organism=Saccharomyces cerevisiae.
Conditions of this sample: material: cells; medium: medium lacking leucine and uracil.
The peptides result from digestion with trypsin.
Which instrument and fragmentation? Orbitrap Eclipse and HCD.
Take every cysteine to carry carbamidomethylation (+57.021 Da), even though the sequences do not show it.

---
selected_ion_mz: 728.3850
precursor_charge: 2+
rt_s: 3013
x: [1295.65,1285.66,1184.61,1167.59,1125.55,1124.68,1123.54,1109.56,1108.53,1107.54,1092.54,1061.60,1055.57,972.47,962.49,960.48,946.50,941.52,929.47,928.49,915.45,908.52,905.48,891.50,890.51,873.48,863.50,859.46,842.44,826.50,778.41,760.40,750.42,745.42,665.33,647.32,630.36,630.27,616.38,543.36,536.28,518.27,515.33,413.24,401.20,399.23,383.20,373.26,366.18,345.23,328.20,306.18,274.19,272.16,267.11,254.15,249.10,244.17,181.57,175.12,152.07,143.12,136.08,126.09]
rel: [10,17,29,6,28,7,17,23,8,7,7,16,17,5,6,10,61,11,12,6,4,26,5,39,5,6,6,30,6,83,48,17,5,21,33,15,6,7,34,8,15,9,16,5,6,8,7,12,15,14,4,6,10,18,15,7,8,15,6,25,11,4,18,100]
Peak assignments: {"175.12": "y1 +R", "274.19": "y2 +V", "373.26": "y3 +V", "543.36": "y4 +K[+42.0106]", "826.50": "y6 +PW", "941.52": "y7 +D", "1055.57": "y8 +N", "1184.61": "y9 +E", "1285.66": "y10 +T", "272.16": "b2 +K[+42.0106]T", "401.20": "b3 +E", "630.27": "b5 +ND", "1167.59": "y9-NH3", "254.15": "b2-H2O", "383.20": "b3-H2O", "143.12": "a1", "244.17": "a2", "126.09": "immonium K(ac)-NH3"}
Proposed peptide: K[+42.0106]TENDPWK[+42.0106]VVR
Match confidence: 0.90
Elemental formula: C65H102N18O20
Mass error: +2.5 ppm
Intensity explained: 36%
Bond coverage: 9 of 10
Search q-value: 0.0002
Precursor neutral mass: 1454.755 Da